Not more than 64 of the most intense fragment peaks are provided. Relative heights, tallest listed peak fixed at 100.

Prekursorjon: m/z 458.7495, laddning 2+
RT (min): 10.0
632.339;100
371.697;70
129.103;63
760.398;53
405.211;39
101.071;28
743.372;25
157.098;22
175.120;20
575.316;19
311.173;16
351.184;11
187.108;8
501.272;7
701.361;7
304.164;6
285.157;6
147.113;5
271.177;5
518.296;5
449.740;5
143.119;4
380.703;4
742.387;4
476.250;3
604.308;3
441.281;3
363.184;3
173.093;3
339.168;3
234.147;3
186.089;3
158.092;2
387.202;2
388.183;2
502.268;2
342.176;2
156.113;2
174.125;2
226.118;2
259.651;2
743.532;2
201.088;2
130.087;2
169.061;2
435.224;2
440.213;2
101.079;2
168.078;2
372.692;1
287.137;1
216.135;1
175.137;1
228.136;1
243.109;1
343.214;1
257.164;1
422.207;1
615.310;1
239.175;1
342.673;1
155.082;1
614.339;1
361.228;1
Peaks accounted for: y(1) +R 175.120; y(2) +E 304.164; y(3) +T 405.211; y(4) +I 518.296; y(4)++ 259.651; y(5) +G 575.316; y(6) +G 632.339; y(7) +Q 760.398; y(7)++ 380.703; b(2) +GV 157.098; b(3) +Q 285.157; b(4) +G 342.176; y(1)-NH3 158.092; y(2)-NH3 287.137; y(3)-H2O 387.202; y(3)-NH3 388.183; y(4)-NH3 501.272; y(6)-NH3 615.310; y(7)-NH3 743.372; y(7)-H2O++ 371.697; a(2) 129.103; a(3) 257.164; p-H2O++ 449.740; int QG 186.089; int VQ 228.136; int QGG 243.109; imm(Q) 101.071
Call: GVQGGITER (confidence 0.99)
PTMs: none; Formula: C37H65N13O14; Precursor mass error: +7.7 ppm; Share of listed intensity explained: 81%; Species: Methanococcus maripaludis; Precursor neutral mass: 915.484 Da; Order not fixed by the main ion series: G1-V2
Probably mixed in: DVPQDSVR, charge 2, m/z 458.23; its peaks: b(4) 440.213; y(4) 476.250; y(5) 604.308; y(6) 701.361

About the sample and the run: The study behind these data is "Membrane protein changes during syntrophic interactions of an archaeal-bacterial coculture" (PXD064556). The study's record names Nitratidesulfovibrio vulgaris str. Hildenborough and Methanococcus maripaludis S2. Sample details: material: whole cells; medium: CCMA medium, anaerobic, 37 °C; time: stationary phase. The protein sample was treated with trypsin for digestion. The peptide ions were fragmented by HCD; the mass spectrometer was Orbitrap Exploris 480.